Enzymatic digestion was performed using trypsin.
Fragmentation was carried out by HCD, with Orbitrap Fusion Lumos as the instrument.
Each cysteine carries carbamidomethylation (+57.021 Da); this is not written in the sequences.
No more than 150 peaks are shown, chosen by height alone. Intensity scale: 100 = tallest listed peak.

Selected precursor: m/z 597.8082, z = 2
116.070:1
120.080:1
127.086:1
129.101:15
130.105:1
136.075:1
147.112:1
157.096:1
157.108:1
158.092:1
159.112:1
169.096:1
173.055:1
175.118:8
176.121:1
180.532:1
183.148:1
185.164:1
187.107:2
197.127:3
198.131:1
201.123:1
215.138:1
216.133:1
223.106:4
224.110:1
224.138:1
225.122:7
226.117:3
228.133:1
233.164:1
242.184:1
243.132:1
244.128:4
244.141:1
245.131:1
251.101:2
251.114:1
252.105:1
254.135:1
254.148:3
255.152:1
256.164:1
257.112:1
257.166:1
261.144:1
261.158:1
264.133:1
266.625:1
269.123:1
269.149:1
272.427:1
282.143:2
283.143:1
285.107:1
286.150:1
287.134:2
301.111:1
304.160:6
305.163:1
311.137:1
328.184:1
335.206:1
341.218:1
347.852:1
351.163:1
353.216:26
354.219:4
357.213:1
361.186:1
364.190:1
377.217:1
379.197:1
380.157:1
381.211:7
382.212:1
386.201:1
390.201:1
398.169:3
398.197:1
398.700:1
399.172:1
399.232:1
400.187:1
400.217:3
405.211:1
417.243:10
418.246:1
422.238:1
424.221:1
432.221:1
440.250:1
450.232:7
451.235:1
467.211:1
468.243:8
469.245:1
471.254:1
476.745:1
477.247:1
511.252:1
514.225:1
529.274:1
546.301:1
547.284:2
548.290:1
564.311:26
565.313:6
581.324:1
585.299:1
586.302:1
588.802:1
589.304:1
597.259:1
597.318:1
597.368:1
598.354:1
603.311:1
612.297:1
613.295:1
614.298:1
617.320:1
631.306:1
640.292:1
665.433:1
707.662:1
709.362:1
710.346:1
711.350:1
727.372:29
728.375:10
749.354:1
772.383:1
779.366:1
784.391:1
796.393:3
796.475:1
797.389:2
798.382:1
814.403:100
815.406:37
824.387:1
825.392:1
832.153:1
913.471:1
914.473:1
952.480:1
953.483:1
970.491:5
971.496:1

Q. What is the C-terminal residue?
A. Arginine, written R.

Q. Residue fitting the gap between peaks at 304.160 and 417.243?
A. The spacing comes out at 113.083. That corresponds to leucine or isoleucine (L/I), residue mass 113.084.

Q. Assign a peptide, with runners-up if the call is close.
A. (pyro)-QLGVSYFLER (prob. 99%)

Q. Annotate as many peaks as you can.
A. 814.403 y6; 815.406 y6 isotope; 727.372 y5; 564.311 y4; 353.216 a4; 129.101 internal GV-CO; 417.243 y3; 728.375 y5 isotope; 175.118 y1; 468.243 b5; 450.232 b5-H2O; 381.211 b4; 225.122 b2; 565.313 y4 isotope; 304.160 y2; 970.491 y8; 223.106 internal SY-CO; 244.128 internal GVS; 354.219 a4 isotope; 796.393 y6-H2O; 398.169 internal SYF; 197.127 a2; 400.217 y3-NH3; 254.148 a3; 226.117 internal GVS-H2O; 251.101 internal SY; 287.134 y2-NH3; 547.284 y4-NH3; 187.107 internal VS; 282.143 b3; 913.471 y7; 418.246 y3 isotope; 382.212 b4 isotope; 157.096 internal GV; 971.496 y8 isotope; 613.295 b6-H2O; 136.075 imm Y; 169.096 internal VS-H2O; 469.245 b5 isotope; 476.745 y8-H2O^2; 451.235 b5-H2O isotope; 120.080 imm F; 311.137 internal YF; 261.158 internal FL; 243.132 internal LE; 283.143 internal YF-CO; 511.252 internal SYFL; 158.092 y1-NH3; 399.172 internal SYF isotope; 710.346 y5-NH3; 914.473 y7 isotope; 390.201 internal FLE; 130.105 internal GV-CO isotope; 233.164 internal FL-CO; 305.163 y2 isotope; 952.480 y8-H2O; 588.802 p-H2O^2; 589.304 p-H2O^2 isotope; 709.362 y5-H2O; 614.298 b6-H2O isotope; 176.121 y1 isotope; 424.221 internal YFL; 159.112 internal VS-CO; 255.152 a3 isotope; 286.150 y2-H2O; 603.311 a6; 546.301 y4-H2O; 477.247 y8-H2O^2 isotope; 380.157 internal SYF-H2O; 198.131 a2 isotope; 440.250 a5; 215.138 internal LE-CO; 631.306 b6; 364.190 y5^2; 157.108 y1-H2O; 264.133 b3-H2O; 245.131 internal GVS isotope; 399.232 y3-H2O; 357.213 internal LGVS; 711.350 y5-NH3 isotope; 224.110 internal SY-CO isotope; 548.290 y4-NH3 isotope; 953.483 y8-H2O isotope; 252.105 internal SY isotope

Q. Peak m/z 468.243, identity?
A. The signal at m/z 468.243 corresponds to b5, namely the first 5 residues (QLGVS), charge 1+.

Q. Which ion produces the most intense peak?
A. m/z 814.403 is y6: the last 6 residues (SYFLER), charge 1+.

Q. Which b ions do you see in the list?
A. b2, b3, b4, b5 and b6.